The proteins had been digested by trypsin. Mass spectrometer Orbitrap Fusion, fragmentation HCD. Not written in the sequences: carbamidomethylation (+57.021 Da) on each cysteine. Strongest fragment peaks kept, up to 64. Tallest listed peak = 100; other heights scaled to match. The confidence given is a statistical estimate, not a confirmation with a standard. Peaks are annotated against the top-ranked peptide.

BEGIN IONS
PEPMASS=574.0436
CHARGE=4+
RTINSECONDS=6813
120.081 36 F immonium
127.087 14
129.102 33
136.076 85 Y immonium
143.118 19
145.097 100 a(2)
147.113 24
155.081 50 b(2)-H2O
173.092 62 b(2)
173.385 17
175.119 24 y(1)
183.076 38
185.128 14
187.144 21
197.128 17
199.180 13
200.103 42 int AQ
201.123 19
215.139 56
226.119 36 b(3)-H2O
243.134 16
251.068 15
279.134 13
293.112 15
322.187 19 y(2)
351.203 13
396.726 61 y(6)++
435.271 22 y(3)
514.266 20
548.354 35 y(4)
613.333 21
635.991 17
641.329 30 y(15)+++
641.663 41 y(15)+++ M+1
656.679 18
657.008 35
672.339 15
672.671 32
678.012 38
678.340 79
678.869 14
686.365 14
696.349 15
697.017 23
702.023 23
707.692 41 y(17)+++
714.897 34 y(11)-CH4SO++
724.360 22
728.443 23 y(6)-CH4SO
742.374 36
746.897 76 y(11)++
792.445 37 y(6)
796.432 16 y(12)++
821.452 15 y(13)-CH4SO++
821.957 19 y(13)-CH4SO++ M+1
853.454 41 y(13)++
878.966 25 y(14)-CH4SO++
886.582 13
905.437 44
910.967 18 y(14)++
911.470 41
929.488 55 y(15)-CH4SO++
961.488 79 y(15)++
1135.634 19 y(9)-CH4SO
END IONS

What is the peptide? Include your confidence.
ATAQTDNVHRPFYPM(ox)LIFR
Probability correct: 0.99

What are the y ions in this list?
y1, y2, y3, y4, y6, y11, y12, y13, y14, y15 and y17.

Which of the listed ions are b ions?
b2.

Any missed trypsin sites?
Zero missed sites.